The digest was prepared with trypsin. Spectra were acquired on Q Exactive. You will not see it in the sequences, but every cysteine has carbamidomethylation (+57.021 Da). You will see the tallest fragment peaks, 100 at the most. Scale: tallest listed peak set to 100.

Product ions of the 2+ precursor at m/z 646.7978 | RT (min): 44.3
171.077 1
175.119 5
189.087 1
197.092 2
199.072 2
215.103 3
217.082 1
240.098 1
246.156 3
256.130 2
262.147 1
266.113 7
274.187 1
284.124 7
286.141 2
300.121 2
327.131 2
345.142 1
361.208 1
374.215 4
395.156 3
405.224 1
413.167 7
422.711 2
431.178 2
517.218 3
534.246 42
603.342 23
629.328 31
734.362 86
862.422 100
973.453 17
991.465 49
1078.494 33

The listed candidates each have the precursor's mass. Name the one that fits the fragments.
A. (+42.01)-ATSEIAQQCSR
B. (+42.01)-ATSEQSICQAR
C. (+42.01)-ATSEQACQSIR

(+42.01)-ATSEQSICQAR, option B.

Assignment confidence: near certain, 99%
Fragment assignments: y1 at 175.119, y2 at 246.156, y3 at 374.215, y4 at 534.246, y6 at 734.362, y7 at 862.422, y8 at 991.465, y9 at 1078.494, b2 at 215.103, b4 at 431.178, y4-NH3 at 517.218, y7-H2O 2+ at 422.711, y8-H2O at 973.453, b2-H2O at 197.092, b3-H2O at 284.124, b4-H2O at 413.167, int(TS-H2O) at 171.077, int(TS) at 189.087, int(SE-H2O) at 199.072, int(SE) at 217.082, int(SEQ-H2O) at 327.131, int(SEQ) at 345.142